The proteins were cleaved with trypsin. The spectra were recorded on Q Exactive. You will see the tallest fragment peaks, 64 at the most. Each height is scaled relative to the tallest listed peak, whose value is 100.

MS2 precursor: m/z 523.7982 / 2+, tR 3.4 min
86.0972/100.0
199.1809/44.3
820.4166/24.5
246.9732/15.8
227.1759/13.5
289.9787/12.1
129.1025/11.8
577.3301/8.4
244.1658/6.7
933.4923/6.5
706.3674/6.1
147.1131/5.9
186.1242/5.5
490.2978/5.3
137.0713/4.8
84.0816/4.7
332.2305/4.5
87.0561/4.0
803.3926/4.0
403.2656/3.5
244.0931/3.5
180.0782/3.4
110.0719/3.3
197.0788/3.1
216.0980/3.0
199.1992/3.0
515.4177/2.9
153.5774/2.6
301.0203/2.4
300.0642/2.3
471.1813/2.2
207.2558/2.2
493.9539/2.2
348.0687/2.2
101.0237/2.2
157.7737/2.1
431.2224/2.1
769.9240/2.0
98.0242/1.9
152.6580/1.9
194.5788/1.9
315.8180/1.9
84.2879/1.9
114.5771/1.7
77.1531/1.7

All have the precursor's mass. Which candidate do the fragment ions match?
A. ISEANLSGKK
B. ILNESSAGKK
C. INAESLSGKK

B. The b and y ion matches total 3 for A, 9 for B and 3 for C.

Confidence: 0.99
Fragment matches: Imm-K-NH3 = 84.0816; Imm-L/I = 86.0972; Imm-N = 87.0561; y1-H2O = 129.1025; y1 = 147.1131; internal-GK = 186.1242; a2 = 199.1809; internal-SAG = 216.0980; b2 = 227.1759; internal-NE = 244.0931; y3 = 332.2305; y4 = 403.2656; y5 = 490.2978; y6 = 577.3301; y7 = 706.3674; y8-NH3 = 803.3926; y8 = 820.4166; y9 = 933.4923